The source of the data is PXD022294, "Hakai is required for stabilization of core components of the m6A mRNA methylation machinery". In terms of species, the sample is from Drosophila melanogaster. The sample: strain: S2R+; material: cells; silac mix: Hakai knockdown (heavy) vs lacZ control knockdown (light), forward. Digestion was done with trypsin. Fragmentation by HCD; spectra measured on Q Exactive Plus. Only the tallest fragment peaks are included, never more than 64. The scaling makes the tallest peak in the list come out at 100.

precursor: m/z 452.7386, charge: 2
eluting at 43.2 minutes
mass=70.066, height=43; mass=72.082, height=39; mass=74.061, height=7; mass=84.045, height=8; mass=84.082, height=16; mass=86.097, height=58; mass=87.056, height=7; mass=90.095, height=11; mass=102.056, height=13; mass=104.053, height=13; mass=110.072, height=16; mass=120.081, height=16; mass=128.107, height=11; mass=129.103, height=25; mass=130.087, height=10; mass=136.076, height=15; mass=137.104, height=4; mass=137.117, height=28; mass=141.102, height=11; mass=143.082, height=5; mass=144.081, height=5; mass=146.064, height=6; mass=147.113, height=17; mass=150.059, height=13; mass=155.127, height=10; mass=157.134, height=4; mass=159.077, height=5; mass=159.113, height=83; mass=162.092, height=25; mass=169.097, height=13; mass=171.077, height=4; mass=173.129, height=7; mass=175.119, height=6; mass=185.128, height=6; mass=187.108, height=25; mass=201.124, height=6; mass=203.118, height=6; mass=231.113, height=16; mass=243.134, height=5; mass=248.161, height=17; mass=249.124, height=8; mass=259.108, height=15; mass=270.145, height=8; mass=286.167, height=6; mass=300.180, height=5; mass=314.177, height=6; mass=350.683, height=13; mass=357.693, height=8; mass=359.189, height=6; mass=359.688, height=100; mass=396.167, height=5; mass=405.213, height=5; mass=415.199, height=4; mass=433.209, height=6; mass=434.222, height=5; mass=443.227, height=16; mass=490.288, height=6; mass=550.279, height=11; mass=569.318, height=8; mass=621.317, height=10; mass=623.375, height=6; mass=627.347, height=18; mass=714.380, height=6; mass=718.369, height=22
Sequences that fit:
1. SVPATYK[+8.0142]M 0.98
Modifications: a heavy SILAC label on K7; Elemental formula: C34[13C]6H65N7[15N]2O12S; Calculated mass: 903.4615 Da; Share of listed intensity explained: 47%; Cleavages seen: 5 of 7; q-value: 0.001; Precursor neutral mass: 903.463 Da
Peak annotations: 150.06 y1, 286.17 y2, 550.28 y4, 621.32 y5, 718.37 y6, 359.69 y6^2+, 187.11 b2, 350.68 y6-H2O^2+, 169.10 b2-H2O, 159.11 a2, 270.15 internal PAT, 300.18 internal YK[+8.0142], 433.21 internal PATY, 569.32 internal PATYK[+8.0142], 70.07 imm(P), 72.08 imm(V), 74.06 imm(T), 104.05 imm(M), 136.08 imm(Y)